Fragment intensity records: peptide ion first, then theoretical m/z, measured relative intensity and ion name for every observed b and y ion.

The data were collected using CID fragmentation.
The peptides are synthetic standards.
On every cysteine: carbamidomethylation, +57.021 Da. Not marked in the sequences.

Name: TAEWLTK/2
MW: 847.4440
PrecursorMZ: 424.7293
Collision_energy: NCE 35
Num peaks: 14
147.113 23 y1
173.092 268 b2
248.160 71 y2
274.166 3 y4^2+
302.135 44 b3
338.687 6 y5^2+
361.245 36 y3
374.205 25 y6^2+
488.214 17 b4
547.324 167 y4
601.298 39 b5
676.366 999 y5
702.346 26 b6
747.404 88 y6

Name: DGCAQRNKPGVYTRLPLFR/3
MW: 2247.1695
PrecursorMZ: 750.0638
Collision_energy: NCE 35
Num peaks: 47
218.139 5 y3^2+
266.666 5 y4^2+
322.187 35 y2
323.208 13 y5^2+
333.086 85 b3
401.258 28 y6^2+
401.667 28 b7^2+
404.123 37 b4
435.271 30 y3
451.782 42 y7^2+
514.241 50 b9^2+
532.182 317 b5
532.324 317 y4
533.314 151 y8^2+
542.751 51 b10^2+
592.285 44 b11^2+
611.359 82 y10^2+
645.408 420 y5
659.885 793 y11^2+
673.817 244 b12^2+
688.283 315 b6
723.933 412 y12^2+
724.341 448 b13^2+
780.954 613 y13^2+
801.509 42 y6
802.326 452 b7
802.392 452 b14^2+
858.934 93 b15^2+
859.005 93 y14^2+
902.557 44 y7
907.460 75 b16^2+
923.034 46 y15^2+
930.421 344 b8
958.552 133 y16^2+
964.002 140 b17^2+
1027.474 29 b9
1037.536 999 b18^2+
1038.568 204 y17^2+
1065.620 30 y8
1084.495 29 b10
1164.689 8 y9
1183.564 25 b11
1221.710 19 y10
1318.763 17 y11
1346.627 12 b12
1446.858 5 y12
1447.675 4 b13

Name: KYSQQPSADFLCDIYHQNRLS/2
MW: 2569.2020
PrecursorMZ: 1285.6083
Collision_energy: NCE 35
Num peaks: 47
375.235 20 y3
379.198 5 b3
489.278 68 y4
507.256 32 b4
617.337 156 y5
633.312 6 b11^2+
635.315 82 b5
653.304 4 y10^2+
709.846 4 y11^2+
713.327 5 b12^2+
732.367 18 b6
754.395 321 y6
783.380 19 y12^2+
819.400 17 b7
827.383 3 b14^2+
840.894 5 y13^2+
876.412 7 y14^2+
890.437 56 b8
917.459 408 y7
919.928 14 y15^2+
968.455 151 y16^2+
977.444 20 b16^2+
1005.464 631 b9
1030.543 911 y8
1032.484 25 y17^2+
1041.473 17 b17^2+
1096.513 23 y18^2+
1098.494 5 b18^2+
1140.029 292 y19^2+
1145.570 190 y9
1152.532 70 b10
1176.545 161 b19^2+
1221.561 386 y20^2+
1233.087 527 b20^2+
1265.616 75 b11
1305.600 209 y10
1418.685 158 y11
1425.647 49 b12
1540.674 454 b13
1565.753 999 y12
1653.758 133 b14
1680.780 195 y13
1751.817 83 y14
1816.821 138 b15
1838.849 48 y15
1935.902 790 y16
1953.880 111 b16

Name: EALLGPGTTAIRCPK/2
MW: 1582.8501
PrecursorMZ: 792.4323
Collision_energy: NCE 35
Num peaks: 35
244.166 67 y2
314.171 162 b3
404.196 102 y3
423.237 17 y7^2+
427.255 73 b4
473.761 32 y8^2+
484.277 55 b5
502.271 24 y9^2+
550.798 579 y10^2+
560.297 355 y4
579.308 999 y11^2+
581.329 37 b6
635.850 529 y12^2+
638.351 34 b7
670.853 36 b13^2+
673.381 144 y5
692.392 469 y13^2+
719.380 68 b14^2+
727.911 580 y14^2+
739.398 86 b8
744.419 177 y6
840.446 13 b9
845.466 265 y7
911.483 43 b10
946.514 125 y8
1003.535 87 y9
1024.567 33 b11
1100.588 883 y10
1157.609 993 y11
1180.668 142 b12
1270.694 140 y12
1340.699 176 b13
1383.778 4 y13
1437.752 13 b14
1454.815 2 y14

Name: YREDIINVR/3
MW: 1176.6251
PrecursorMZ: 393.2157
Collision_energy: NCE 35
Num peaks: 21
137.597 1 y2^2+
175.119 83 y1
194.619 34 y3^2+
225.111 1 b3^2+
251.161 496 y4^2+
274.187 123 y2
282.624 64 b4^2+
307.703 36 y5^2+
320.172 34 b2
339.166 438 b5^2+
365.216 13 y6^2+
388.230 999 y3
449.214 31 b3
452.730 72 b7^2+
501.314 615 y4
502.264 166 b8^2+
564.241 245 b4
614.398 10 y5
677.325 758 b5
790.409 30 b6
904.452 1 b7

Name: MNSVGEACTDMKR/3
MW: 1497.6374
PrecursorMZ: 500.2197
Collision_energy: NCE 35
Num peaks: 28
152.111 1 y2^2+
175.119 13 y1
246.091 132 b2
275.144 4 y4^2+
303.214 9 y2
325.668 2 y5^2+
333.123 33 b3
405.683 12 y6^2+
432.191 24 b4
434.254 19 y3
441.202 70 y7^2+
505.723 10 y8^2+
534.234 500 y9^2+
549.281 8 y4
583.768 280 y10^2+
618.255 300 b6
627.284 999 y11^2+
650.329 18 y5
684.306 657 y12^2+
689.292 15 b7
810.360 4 y6
849.323 1 b8
881.397 5 y7
950.371 1 b9
1010.439 1 y8
1065.398 2 b10
1067.461 5 y9
1253.561 1 y11

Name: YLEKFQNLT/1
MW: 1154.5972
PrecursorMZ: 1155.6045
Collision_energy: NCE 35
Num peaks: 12
347.193 1 y3
406.197 40 b3
475.251 16 y4
534.292 68 b4
622.320 16 y5
681.361 218 b5
750.414 132 y6
809.419 210 b6
879.457 103 y7
923.462 200 b7
992.541 22 y8
1036.546 999 b8

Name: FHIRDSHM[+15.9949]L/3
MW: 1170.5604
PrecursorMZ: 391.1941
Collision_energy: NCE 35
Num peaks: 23
132.102 18 y1
143.071 1 b2^2+
199.613 1 b3^2+
252.118 1 y4^2+
277.664 31 b4^2+
279.137 156 y2
285.135 353 b2
335.177 45 b5^2+
378.693 62 b6^2+
398.219 23 b3
416.196 8 y3
444.224 999 y7^2+
447.222 427 b7^2+
503.228 40 y4
512.753 351 y8^2+
520.740 242 b8^2+
554.320 12 b4
618.255 10 y5
669.347 21 b5
756.379 15 b6
774.356 9 y6
887.440 2 y7
893.438 7 b7

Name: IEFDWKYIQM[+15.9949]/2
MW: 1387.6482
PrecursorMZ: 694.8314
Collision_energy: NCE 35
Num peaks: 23
243.134 391 b2
294.112 281 y2
390.202 115 b3
407.196 75 y3
410.205 2 b6^2+
442.720 9 y6^2+
491.737 7 b7^2+
500.234 10 y7^2+
505.229 208 b4
548.279 18 b8^2+
570.259 219 y4
573.768 504 y8^2+
612.308 91 b9^2+
638.289 61 y9^2+
698.354 47 y5
819.404 146 b6
884.433 468 y6
982.467 220 b7
999.460 350 y7
1095.551 800 b8
1146.529 999 y8
1223.609 733 b9
1275.571 32 y9

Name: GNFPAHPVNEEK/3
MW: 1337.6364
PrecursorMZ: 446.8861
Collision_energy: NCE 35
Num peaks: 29
147.113 3 y1
172.072 133 b2
203.103 1 y3^2+
260.124 1 y4^2+
276.155 25 y2
309.658 1 y5^2+
312.648 3 b6^2+
319.140 142 b3
358.185 27 y6^2+
361.174 3 b7^2+
405.198 1 y3
410.709 2 b8^2+
416.193 4 b4
426.714 61 y7^2+
462.233 221 y8^2+
467.730 1 b9^2+
510.759 558 y9^2+
519.241 7 y4
532.251 18 b10^2+
584.293 999 y10^2+
596.773 8 b11^2+
618.309 3 y5
624.289 8 b6
641.315 2 y11^2+
715.362 16 y6
721.342 1 b7
820.410 1 b8
852.421 1 y7
1063.496 1 b10